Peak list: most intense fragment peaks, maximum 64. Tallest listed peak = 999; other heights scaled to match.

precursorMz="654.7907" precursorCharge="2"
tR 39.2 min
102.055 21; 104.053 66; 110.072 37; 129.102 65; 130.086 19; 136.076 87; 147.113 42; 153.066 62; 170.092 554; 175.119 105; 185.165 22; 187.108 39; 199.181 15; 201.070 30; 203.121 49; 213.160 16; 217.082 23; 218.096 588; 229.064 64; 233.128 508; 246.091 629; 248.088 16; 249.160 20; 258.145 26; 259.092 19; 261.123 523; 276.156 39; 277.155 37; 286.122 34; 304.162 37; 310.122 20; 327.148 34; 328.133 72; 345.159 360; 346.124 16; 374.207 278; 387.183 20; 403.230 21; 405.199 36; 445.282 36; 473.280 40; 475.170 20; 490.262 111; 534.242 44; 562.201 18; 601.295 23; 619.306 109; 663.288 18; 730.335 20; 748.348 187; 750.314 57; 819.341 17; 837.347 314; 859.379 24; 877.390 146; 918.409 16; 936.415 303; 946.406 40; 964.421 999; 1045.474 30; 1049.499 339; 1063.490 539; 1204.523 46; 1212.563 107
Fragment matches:
175.119 y_1 +R
304.162 y_2 +E
403.230 y_3 +V
490.262 y_4 +S
619.306 y_5 +E
748.348 y_6 +E
877.390 y_7 +E
964.421 y_8 +S
1063.490 y_9 +V
246.091 b_2 +NM
345.159 b_3 +V
601.295 y_5-H2O
730.335 y_6-H2O
859.379 y_7-H2O
946.406 y_8-H2O
1045.474 y_9-H2O
229.064 b_2-NH3
327.148 b_3-H2O
328.133 b_3-NH3
218.096 a_2
187.108 VS internal
217.082 SE internal
259.092 EE internal
346.124 SEE internal
475.170 SEEE internal
102.055 imm(E)
104.053 imm(M)
Match: NMVSEEESVER - 99%
Chemical formula: C51H85N15O23S | Calculated mass: 1307.5663 Da | Precursor error: +0.4 ppm | Bond coverage: 9 of 10 | Measured neutral mass: 1307.567 Da | Order not shown by the fragments: N1-M2

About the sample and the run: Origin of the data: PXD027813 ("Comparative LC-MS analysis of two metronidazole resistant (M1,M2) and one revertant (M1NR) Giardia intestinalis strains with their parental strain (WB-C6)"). This sample is of Giardia lamblia ATCC 50803 origin. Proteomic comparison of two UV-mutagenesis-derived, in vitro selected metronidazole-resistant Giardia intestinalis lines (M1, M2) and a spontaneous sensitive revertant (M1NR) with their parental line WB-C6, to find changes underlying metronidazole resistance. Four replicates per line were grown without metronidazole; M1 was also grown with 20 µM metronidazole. Trophozoites grown to 80% confluence in TYI-S-33, PBS-washed pellets lysed in octyl glucopyranoside/6 M urea, reduced, alkylated, on-filter trypsin digest; label-free 150 min C18 reversed-phase gradient on Q Exactive Plus Orbitrap. The sample: material: trophozoite cells; medium: TYI-S-33; strain: WB-C6; genotype: parental, metronidazole sensitive. Protease: trypsin. The spectra come from Q Exactive Plus, and fragmentation was by HCD.